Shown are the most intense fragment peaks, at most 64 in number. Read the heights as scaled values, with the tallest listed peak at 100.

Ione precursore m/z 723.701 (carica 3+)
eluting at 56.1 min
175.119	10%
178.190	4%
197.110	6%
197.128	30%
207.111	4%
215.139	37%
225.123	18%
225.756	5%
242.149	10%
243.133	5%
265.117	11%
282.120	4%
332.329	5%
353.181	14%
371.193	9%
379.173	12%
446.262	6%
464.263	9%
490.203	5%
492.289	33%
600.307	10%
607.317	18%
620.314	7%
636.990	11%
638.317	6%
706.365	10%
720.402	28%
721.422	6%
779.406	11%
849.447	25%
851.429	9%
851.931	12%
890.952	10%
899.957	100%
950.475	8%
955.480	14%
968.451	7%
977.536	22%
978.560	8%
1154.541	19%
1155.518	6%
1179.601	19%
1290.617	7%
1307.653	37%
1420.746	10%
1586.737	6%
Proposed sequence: ELQPGSHIQSDKEIDAFVR (firm, 99%)
Modifications: none; Theoretical neutral mass: 2168.0862 Da; Bonds covered: 13 of 18; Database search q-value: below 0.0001; Species: Homo sapiens; Precursor neutral mass: 2168.081 Da; Order not fixed by the main ion series: E1-L2, G5-S6, S10-D11, A16-V18
Peaks accounted for:
ion	m/z
y1 +R	175.119
y4 +AFV	492.289
y5 +D	607.317
y6 +I	720.402
y7 +E	849.447
y8 +K	977.536
y10 +SD	1179.601
y11 +Q	1307.653
y12 +I	1420.746
y13 2+ +H	779.406
y15 2+ +GS	851.429
y16 2+ +P	899.957
y16 3+	600.307
b2 +EL	243.133
b3 +Q	371.193
y11-NH3	1290.617
y16-H2O 2+	890.952
y17-NH3 2+	955.480
b2-H2O	225.123
b3-H2O	353.181
a2	215.139
LQ internal	242.149
GSH internal	282.120
PGSH internal	379.173
PGSHIQ internal	620.314
y15 2+ 13C	851.931

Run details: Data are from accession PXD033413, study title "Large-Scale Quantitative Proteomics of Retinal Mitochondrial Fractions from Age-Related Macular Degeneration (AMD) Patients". Organism: Homo sapiens. Experimental condition: material: retinal pigment epithelium, organelle-enriched fraction; clinical group: no AMD (Minnesota Grading System stage 1). Digested with trypsin. Instrument | Orbitrap Fusion Lumos.